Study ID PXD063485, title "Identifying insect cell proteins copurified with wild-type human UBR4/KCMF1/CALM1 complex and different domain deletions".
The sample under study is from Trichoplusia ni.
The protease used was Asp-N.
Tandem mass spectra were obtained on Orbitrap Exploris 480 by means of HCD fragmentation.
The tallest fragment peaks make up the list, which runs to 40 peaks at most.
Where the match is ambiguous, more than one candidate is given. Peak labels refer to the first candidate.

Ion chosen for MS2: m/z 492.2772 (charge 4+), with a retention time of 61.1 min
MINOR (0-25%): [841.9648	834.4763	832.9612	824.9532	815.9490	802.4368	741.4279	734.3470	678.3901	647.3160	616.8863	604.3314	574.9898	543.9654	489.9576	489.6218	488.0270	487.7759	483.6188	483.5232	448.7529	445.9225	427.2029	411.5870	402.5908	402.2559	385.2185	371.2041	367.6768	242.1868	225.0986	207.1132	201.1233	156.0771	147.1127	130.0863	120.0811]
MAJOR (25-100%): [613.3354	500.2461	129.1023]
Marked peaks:
mz,ion
147.1127,y1+
371.2041,y3+
647.3160,y5+
734.3470,y6+
367.6768,y6++
385.2185,b3+
500.2461,b4+
613.3354,b5+
741.4279,b6+
411.5870,b10+++
489.6218,b12+++
841.9648,b14++
129.1023,y1-H2O+
130.0863,y1-NH3+
427.2029,y7-H2O++
604.3314,y10-H2O++
832.9612,b14-H2O++
201.1233,a2+
487.7759,p-H2O++++
225.0986,internal HS
242.1868,internal LK
120.0811,imm(F)
488.0270,p-H2O++++ 13C
489.9576,b12+++ 13C
ID: DLRN[Deamidated]LKLKLHSFESHK (good)
Precursor error: +0.1 ppm
Share of listed intensity explained: 78%
Backbone bonds with an ion: 10 of 15
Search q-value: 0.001
Residues the ladder does not order: D1-R3, L7-H10